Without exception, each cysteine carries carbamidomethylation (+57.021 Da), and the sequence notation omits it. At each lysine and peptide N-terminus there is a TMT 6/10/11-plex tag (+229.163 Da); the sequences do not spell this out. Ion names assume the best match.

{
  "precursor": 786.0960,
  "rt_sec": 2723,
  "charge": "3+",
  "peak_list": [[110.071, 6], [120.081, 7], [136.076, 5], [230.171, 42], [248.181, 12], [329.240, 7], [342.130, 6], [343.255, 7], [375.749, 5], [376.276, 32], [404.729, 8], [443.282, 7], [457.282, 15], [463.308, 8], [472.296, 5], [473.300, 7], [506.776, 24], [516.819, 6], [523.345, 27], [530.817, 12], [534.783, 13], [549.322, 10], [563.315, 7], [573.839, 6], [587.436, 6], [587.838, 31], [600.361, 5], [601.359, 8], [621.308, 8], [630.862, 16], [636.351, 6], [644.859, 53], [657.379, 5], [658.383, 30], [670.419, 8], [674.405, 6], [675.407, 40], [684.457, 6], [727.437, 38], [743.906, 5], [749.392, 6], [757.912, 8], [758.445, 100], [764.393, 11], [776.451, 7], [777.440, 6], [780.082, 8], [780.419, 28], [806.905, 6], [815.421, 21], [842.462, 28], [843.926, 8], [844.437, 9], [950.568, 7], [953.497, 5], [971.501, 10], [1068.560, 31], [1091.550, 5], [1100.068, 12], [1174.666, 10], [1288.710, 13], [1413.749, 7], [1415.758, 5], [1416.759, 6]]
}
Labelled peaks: 120.081 (imm F), 136.076 (imm Y), 230.171 (intact tag), 342.130 (int(PED)), 375.749 (b2++), 376.276 (y1+), 457.282 (b3++), 523.345 (y2+), 530.817 (b4++), 534.783 (y7++), 587.838 (b5++), 636.351 (b6-NH3++), 644.859 (b6++), 670.419 (y3+), 727.437 (y4+), 749.392 (b8-NH3++), 757.912 (b8++), 780.082 (parent-H2O+++), 780.419 (parent-NH3+++), 806.905 (b9-NH3++), 815.421 (b9++), 842.462 (y5+), 843.926 (b10++), 953.497 (y6-H2O+), 971.501 (y6+), 1068.560 (y7+), 1174.666 (b5+), 1288.710 (b6+)
Top hit: KYYFNNPEDGFFK (confidence 0.99)
PTMs: only the fixed ones | Formula: C105[13C]12H165N20[15N]3O28 | Calculated monoisotopic mass: 2355.2508 Da | Precursor error: +6.5 ppm | Matched intensity: 53% | Backbone bonds with an ion: 11 of 12 | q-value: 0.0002 | Observed mass: 2355.266 Da

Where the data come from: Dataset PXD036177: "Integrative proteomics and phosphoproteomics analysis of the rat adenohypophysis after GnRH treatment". Organism: Rattus norvegicus. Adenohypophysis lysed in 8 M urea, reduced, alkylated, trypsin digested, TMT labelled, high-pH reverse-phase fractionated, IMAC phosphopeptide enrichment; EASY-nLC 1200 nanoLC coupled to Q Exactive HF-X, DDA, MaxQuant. Conditions of this sample: material: adenohypophysis; multiplexed conditions: negative control and GnRH (gonadorelin) treated. Digest: trypsin. Peptide fragmentation: HCD.